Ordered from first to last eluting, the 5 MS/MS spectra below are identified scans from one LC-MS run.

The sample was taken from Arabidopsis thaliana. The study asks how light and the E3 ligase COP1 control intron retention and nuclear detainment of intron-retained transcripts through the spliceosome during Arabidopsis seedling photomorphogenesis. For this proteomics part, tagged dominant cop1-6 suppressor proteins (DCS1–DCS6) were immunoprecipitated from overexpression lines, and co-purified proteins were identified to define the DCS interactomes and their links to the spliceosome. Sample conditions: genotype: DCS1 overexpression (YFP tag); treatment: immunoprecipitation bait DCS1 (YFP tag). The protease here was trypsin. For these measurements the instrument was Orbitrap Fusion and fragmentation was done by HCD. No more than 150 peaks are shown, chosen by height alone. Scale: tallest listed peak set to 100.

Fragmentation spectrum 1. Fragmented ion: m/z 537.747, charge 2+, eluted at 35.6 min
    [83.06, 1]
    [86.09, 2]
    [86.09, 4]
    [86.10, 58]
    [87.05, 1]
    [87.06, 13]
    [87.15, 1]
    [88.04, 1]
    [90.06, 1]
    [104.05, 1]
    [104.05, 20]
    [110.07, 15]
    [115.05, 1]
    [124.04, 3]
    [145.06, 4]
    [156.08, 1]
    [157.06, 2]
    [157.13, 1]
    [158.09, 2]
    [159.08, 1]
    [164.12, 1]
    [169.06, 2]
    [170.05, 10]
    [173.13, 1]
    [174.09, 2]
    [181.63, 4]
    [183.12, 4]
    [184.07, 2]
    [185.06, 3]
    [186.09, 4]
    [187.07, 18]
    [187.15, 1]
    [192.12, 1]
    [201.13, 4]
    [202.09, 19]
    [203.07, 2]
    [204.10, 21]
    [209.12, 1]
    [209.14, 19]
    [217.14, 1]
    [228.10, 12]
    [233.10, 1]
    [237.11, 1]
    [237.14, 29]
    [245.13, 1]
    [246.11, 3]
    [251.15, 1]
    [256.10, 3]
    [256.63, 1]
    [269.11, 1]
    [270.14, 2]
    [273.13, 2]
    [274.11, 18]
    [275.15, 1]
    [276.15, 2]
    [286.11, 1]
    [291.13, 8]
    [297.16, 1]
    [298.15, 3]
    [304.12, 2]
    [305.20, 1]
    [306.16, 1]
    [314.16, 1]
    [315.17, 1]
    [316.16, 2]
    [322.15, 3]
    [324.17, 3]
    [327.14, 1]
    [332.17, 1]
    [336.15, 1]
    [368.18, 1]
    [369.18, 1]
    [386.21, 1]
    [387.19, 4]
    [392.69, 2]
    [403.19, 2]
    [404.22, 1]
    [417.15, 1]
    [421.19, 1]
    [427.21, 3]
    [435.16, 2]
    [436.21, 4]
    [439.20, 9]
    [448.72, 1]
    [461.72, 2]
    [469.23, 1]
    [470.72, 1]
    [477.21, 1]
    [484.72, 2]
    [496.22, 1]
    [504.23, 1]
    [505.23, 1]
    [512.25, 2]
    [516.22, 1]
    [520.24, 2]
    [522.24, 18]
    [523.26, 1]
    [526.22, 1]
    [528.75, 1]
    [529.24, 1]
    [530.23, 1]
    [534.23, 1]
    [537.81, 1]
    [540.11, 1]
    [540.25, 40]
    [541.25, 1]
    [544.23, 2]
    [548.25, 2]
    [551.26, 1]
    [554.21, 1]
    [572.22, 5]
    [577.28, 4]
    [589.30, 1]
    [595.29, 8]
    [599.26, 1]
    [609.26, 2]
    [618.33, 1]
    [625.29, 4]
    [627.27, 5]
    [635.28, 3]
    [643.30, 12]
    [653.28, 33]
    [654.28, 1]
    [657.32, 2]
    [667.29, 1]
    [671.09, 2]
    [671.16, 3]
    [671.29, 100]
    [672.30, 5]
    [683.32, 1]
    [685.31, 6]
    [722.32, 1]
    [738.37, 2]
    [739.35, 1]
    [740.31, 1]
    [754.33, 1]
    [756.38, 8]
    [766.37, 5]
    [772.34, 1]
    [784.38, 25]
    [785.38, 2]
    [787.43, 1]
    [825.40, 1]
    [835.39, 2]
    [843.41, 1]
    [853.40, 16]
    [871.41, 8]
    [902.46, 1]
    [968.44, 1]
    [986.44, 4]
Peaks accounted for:
ion	m/z
y1 +A	90.06
y2 +N	204.10
y3 +S	291.13
y4 +L	404.22
b2 +HV	237.14
b3 +S	324.17
b4 +D	439.20
b5 +T	540.25
b6 +M	671.29
b6²⁺	336.15
b7 +L	784.38
b7²⁺	392.69
b8 +S	871.41
b8²⁺	436.21
y2-H2O	186.09
y2-NH3	187.07
y3-H2O	273.13
y3-NH3	274.11
y4-H2O	386.21
y4-NH3	387.19
b4-H2O	421.19
b5-H2O	522.24
b6-H2O	653.28
b6-H2O²⁺	327.14
b7-H2O	766.37
b8-H2O	853.40
b8-H2O²⁺	427.21
b9-NH3	968.44
b9-NH3²⁺	484.72
a2	209.14
a5	512.25
a6	643.30
a7	756.38
a8	843.41
p-H2O²⁺	528.75
p-NH3²⁺	529.24
internal LS-CO	173.13
internal SN-CO	174.09
internal LS-H2O	183.12
internal SN-H2O	184.07
internal SD-H2O	185.06
internal LS	201.13
internal SN	202.09
internal SD	203.07
internal ML-CO	217.14
internal TM	233.10
internal ML	245.13
internal SDT-H2O	286.11
internal LSN-H2O	297.16
internal SDT	304.12
internal MLS-H2O	314.16
internal LSN	315.17
internal MLS	332.17
internal SDTM	435.16
immonium L/I	86.10
immonium N	87.06
immonium D	88.04
immonium M	104.05
immonium H	110.07
b5+i	541.25
b6-H2O+i	654.28
b6+i	672.30
b7+i	785.38
Candidates, best first: {"HVSDTMLSNA": "99%"}

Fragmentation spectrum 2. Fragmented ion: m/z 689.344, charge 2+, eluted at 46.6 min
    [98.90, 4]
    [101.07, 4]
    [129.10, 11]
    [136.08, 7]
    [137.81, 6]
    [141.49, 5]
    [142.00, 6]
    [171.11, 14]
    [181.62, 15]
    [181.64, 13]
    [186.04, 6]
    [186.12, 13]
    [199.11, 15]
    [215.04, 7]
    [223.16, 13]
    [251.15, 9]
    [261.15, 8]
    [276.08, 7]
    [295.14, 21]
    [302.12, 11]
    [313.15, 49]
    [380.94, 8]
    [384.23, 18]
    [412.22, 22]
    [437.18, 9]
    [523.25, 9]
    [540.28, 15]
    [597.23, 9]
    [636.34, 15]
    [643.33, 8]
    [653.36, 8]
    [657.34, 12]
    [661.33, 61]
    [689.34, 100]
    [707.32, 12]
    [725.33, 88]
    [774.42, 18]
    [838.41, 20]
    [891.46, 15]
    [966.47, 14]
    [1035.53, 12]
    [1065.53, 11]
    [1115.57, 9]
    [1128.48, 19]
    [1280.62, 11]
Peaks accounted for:
ion	m/z
y2 +NK	261.15
y6	725.33
y7 +L	838.41
y8 +Q	966.47
y9 +V	1065.53
y11 +TN	1280.62
b2 +PT	199.11
b3 +N	313.15
b4 +V	412.22
b5 +Q	540.28
b6 +L	653.36
y1-H2O	129.10
y6-CH4SO	661.33
y7-CH4SO	774.42
b3-H2O	295.14
b5-NH3	523.25
b6-NH3	636.34
a2	171.11
p-CH4SO²⁺	657.34
p²⁺	689.34
internal PGM(+15.99)	302.12
immonium Q	101.07
immonium Y	136.08
Candidates, best first: {"PTNVQLPGM(+15.99)YNK": "90%", "PTNVQLP(+15.99)GMYNK": "10%"}

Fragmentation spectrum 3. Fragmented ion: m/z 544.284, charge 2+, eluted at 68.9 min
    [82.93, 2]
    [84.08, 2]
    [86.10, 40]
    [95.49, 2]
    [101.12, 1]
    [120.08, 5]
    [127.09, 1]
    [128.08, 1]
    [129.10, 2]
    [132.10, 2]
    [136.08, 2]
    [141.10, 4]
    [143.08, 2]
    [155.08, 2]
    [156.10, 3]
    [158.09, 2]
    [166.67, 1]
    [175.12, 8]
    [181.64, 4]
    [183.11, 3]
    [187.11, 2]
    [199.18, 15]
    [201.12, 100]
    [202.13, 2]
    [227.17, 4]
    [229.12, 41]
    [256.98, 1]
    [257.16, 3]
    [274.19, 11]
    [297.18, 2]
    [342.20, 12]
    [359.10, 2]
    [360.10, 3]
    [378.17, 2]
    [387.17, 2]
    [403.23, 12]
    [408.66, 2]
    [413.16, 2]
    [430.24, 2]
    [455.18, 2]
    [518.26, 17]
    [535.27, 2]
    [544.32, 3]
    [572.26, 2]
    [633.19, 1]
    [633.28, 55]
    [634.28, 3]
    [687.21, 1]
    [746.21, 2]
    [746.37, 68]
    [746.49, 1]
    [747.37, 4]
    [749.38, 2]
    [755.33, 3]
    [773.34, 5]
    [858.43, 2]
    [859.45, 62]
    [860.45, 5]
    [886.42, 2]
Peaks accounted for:
ion	m/z
y1 +R	175.12
y2 +V	274.19
y3 +E	403.23
y4 +D	518.26
y5 +D	633.28
y6 +L	746.37
y7 +L	859.45
b2 +DI	229.12
b3 +L	342.20
y1-NH3	158.09
y2-NH3	257.16
a2	201.12
internal IL-CO	199.18
internal IL	227.17
internal DDE	360.10
immonium L/I	86.10
a2+i	202.13
y5+i	634.28
y6+i	747.37
y7+i	860.45
Candidates, best first: {"DILLDDEVR": "99%"}

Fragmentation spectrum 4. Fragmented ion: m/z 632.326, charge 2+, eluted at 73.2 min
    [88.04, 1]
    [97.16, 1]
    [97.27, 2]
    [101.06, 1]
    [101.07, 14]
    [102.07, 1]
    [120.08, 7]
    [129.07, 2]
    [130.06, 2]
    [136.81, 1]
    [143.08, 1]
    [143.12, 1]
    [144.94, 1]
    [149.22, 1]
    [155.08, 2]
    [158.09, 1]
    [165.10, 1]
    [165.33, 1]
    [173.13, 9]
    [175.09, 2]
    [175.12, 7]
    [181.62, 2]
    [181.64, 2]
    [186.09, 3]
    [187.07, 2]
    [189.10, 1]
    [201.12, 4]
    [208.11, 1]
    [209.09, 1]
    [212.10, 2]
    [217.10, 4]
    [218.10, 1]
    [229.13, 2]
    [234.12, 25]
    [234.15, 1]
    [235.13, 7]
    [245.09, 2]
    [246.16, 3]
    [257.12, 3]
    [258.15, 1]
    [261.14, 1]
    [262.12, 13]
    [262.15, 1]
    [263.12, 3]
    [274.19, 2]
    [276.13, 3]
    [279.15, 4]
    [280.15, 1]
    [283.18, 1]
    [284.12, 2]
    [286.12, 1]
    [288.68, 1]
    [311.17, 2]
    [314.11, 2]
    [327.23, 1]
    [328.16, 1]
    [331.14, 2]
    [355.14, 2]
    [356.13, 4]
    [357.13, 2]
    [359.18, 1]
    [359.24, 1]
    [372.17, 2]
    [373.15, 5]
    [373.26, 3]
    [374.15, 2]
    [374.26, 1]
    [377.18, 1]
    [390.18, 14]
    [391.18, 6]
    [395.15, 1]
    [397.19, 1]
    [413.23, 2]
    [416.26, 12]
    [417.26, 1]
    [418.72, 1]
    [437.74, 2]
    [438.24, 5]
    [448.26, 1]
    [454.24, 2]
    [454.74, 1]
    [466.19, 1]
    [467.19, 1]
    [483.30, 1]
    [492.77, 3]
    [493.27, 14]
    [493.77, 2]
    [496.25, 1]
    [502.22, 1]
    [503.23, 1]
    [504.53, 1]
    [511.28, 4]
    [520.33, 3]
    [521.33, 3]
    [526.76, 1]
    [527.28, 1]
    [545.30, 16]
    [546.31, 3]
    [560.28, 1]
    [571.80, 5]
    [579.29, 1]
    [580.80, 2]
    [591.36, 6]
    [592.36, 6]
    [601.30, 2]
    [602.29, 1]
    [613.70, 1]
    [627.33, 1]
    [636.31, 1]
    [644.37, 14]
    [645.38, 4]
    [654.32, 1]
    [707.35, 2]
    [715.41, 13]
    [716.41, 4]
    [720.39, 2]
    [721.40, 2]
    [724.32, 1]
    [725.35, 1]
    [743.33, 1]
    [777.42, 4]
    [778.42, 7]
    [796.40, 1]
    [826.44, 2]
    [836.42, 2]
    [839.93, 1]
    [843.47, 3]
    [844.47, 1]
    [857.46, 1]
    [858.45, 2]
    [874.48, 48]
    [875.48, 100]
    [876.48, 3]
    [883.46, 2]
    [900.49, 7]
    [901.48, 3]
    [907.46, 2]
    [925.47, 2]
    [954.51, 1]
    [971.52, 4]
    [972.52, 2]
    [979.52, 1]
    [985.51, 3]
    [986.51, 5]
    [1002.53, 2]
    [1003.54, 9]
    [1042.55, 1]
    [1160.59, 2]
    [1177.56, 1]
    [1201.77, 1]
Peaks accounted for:
ion	m/z
y1 +R	175.12
y2 +V	274.19
y3 +V	373.26
y4 +F	520.33
y5 +A	591.36
y6 +E	720.39
y7 +G	777.42
y8 +P	874.48
y8²⁺	437.74
y9 +Q	1002.53
b2 +NF	262.12
b3 +Q	390.18
y1-NH3	158.09
y8-NH3	857.46
y9-NH3	985.51
y9-H2O²⁺	492.77
b2-NH3	245.09
b3-H2O	372.17
b3-NH3	373.15
a2	234.12
internal PGE	284.12
internal PGEAFV	601.30
immonium Q	101.07
immonium F	120.08
immonium Q+i	102.07
a2+i	235.13
b2+i	263.12
b3-NH3+i	374.15
y3+i	374.26
b3+i	391.18
Candidates, best first: {"NFQPGEAFVVR": "99%"}

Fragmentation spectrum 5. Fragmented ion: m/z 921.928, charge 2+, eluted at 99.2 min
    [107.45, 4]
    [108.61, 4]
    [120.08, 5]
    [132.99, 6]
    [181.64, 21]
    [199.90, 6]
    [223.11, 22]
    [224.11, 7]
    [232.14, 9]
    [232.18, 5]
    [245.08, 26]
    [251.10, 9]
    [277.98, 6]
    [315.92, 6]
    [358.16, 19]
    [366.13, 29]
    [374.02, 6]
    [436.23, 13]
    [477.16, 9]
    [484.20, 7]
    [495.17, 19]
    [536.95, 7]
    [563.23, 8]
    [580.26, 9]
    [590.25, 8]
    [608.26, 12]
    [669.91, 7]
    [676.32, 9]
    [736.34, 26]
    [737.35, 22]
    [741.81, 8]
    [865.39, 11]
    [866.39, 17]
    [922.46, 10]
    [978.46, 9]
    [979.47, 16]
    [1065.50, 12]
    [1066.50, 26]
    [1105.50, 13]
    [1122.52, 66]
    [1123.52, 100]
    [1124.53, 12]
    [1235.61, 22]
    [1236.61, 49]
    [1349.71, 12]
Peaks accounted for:
ion	m/z
y2 +GR	232.14
y4 +GF	436.23
y7 +GNE	736.34
y9 +LE	978.46
y10 +S	1065.50
y11 +G	1122.52
y12 +I	1235.61
b2 +SY	251.10
b3 +D	366.13
b4 +E	495.17
b5 +L	608.26
b8 +IGS	865.39
y11-NH3	1105.50
b4-H2O	477.16
b5-H2O	590.25
a2	223.11
internal DE	245.08
internal DEL	358.16
immonium F	120.08
a2+i	224.11
Candidates, best first: {"SYDELIGSLEGNEGFGR": "99%"}